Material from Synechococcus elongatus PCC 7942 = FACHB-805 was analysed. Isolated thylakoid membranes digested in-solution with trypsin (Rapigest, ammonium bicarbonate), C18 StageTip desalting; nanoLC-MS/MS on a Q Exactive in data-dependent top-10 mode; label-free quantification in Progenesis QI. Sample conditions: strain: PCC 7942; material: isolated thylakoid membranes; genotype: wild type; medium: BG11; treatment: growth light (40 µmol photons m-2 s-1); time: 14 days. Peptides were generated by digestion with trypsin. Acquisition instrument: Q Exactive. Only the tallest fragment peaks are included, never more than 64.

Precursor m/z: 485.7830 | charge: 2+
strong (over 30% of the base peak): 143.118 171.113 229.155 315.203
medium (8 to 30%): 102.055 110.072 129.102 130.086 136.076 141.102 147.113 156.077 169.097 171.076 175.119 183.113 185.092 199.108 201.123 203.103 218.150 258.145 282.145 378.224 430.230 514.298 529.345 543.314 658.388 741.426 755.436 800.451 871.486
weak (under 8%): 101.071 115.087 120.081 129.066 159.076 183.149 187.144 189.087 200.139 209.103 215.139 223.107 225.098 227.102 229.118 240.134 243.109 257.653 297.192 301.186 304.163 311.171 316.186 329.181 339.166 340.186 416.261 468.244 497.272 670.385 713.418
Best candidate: VASGILDPAK 99%
Mods: none
Molecular formula: C43H75N11O14
Mass error: +2.0 ppm
Matched intensity: 53%
Backbone bonds with an ion: 8 of 9
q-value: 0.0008
From protein: Chaperonin GroEL 2 (groEL2, Q5N3T6)
Location: 490-499
Specificity: one end was not made by the enzyme
Residues whose order the peaks leave open: G4-I5
Peak labels: 315.203 y3 | 143.118 a2 | 171.113 b2 | 800.451 y8 | 201.123 y2-NH3 | 147.113 y1 | 129.102 y1-H2O | 218.150 y2 | 258.145 b3 | 543.314 y5 | 169.097 int PA | 430.230 y4 | 130.086 y1-NH3 | 871.486 y9 | 141.102 int PA-CO | 713.418 y7 | 159.076 int AS | 240.134 b3-H2O | 297.192 y3-H2O | 200.139 y2-H2O | 229.118 int LD | 329.181 int ASGI